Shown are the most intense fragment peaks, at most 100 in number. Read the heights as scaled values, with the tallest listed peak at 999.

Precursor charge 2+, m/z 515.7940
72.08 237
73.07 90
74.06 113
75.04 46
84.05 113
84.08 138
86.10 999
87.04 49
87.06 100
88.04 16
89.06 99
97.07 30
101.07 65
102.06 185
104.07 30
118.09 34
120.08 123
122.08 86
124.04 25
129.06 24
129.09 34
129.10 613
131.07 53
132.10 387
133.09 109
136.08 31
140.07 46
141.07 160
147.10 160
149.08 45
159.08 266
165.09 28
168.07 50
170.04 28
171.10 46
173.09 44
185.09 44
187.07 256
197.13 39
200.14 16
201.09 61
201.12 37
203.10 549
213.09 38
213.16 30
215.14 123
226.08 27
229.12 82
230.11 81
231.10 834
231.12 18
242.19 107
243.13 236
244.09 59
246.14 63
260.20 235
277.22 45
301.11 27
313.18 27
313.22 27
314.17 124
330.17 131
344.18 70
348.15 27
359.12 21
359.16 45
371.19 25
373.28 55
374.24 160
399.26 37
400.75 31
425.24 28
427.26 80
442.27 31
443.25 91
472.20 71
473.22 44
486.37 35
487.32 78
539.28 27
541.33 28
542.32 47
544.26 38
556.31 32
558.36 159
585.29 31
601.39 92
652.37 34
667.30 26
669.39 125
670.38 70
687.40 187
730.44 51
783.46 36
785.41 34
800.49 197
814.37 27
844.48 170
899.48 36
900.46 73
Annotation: y1 +L at 132.10, y2 +N at 246.14, y3 +K at 374.24, y4 +L at 487.32, y5 +A at 558.36, y6 +E at 687.40, y7 +I at 800.49, y7++ at 400.75, b2 +TE at 231.10, b3 +I at 344.18, b4 +E at 473.22, b5 +A at 544.26, b8 +LKN at 899.48, y2-NH3 at 229.12, y5-NH3 at 541.33, y6-H2O at 669.39, y6-NH3 at 670.38, y7-NH3 at 783.46, b2-H2O at 213.09, a1 at 74.06, a2 at 203.10, internal-EA-CO at 173.09, internal-EA at 201.09, internal-EI-CO at 215.14, internal-LK at 242.19, internal-EI at 243.13, internal-ALK at 313.22, internal-IEA at 314.17, internal-EALK at 442.27, E-H2O immonium at 84.05, K-NH3 immonium at 84.08, L/I immonium at 86.10, N immonium at 87.06, E immonium at 102.06
Match: TEIEALKNL
Match probability: 0.98
Close rivals: none found
Molecular formula: C45H79N11O16
Matched intensity: 54%
Bonds covered: 7 of 8
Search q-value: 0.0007
Organism: Homo sapiens
Measured neutral mass: 1029.573 Da
Order not shown by the fragments: T1-E2

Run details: Taxon: Homo sapiens. Conditions of this sample: strain: HMy2.C1R transfected with HLA-B*40:02; material: B lymphoblastoid cells; extract: HLA class I-bound peptides (W6/32 immunoaffinity, acid elution). Undigested sample; no protease applied. Acquisition details: instrument Q Exactive, fragmentation HCD.